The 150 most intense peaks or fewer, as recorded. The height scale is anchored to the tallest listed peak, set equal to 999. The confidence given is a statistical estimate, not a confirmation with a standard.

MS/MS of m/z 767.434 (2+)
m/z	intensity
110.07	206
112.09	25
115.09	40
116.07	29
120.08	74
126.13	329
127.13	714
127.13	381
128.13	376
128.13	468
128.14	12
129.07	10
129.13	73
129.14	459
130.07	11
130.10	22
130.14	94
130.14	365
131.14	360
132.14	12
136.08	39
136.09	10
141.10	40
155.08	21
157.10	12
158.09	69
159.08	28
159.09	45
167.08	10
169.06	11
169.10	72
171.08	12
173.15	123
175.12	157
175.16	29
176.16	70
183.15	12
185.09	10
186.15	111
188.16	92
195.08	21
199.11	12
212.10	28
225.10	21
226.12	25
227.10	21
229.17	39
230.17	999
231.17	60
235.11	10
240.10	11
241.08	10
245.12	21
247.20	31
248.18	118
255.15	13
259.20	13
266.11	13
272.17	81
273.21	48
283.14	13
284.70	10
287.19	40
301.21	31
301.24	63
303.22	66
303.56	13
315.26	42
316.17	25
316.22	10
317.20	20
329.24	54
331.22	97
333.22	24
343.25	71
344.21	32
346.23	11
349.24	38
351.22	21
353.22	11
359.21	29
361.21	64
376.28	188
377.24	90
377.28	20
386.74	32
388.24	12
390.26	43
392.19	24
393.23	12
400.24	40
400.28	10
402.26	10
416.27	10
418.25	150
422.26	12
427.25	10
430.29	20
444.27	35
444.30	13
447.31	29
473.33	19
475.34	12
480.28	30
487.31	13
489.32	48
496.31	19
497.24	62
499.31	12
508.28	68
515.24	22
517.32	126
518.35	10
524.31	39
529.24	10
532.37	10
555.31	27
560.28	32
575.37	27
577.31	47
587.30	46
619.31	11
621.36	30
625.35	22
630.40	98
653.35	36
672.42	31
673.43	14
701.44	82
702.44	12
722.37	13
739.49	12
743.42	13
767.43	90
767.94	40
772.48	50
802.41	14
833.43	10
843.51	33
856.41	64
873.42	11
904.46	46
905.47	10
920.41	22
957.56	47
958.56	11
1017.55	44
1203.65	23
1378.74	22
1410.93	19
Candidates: {"[TMT6plex]-TSVLAAANPAFSR": "very strong, 99%"}
Calculated mass: 1532.8514 Da | Matched intensity: 65% | Bonds covered: 9 of 12 | Residues whose order the peaks leave open: P9-S12
Assigned peaks:
ion	m/z
y(1)	175.12
y(5)	577.31
y(8)	833.43
y(9)	904.46
y(10)	1017.55
y(12)	1203.65
b(1)	331.22
b(2)	418.25
b(3)	517.32
b(4)	630.40
b(5)	701.44
b(6)	772.48
b(7)	843.51
b(8)	957.56
y(1)-NH3	158.09
y(2)-NH3	245.12
y(3)-NH3	392.19
y(5)-NH3	560.28
b(2)-H2O	400.24
b(3)-H2O	499.31
a(1)	303.22
a(2)	390.26
a(3)	489.32
p++	767.43
int(ANP)	283.14
int(PAF)	316.17
immonium R-NH3	112.09
immonium F	120.08
intact tag	230.17
reporter	126.13
reporter	127.13
reporter	127.13
reporter	128.13
reporter	128.13
reporter	128.14
reporter	129.13
reporter	129.14
reporter	130.14
reporter	130.14
reporter	131.14
reporter iso1	132.14
intact tag iso1	231.17
b(5) iso1	702.44
p++ iso1	767.94
y(9) iso1	905.47
b(8) iso1	958.56

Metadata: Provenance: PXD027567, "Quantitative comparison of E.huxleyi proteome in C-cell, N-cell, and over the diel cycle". Origin (species): Emiliania huxleyi. Cleaved with trypsin. Instrument: Q Exactive HF (fragmentation by HCD).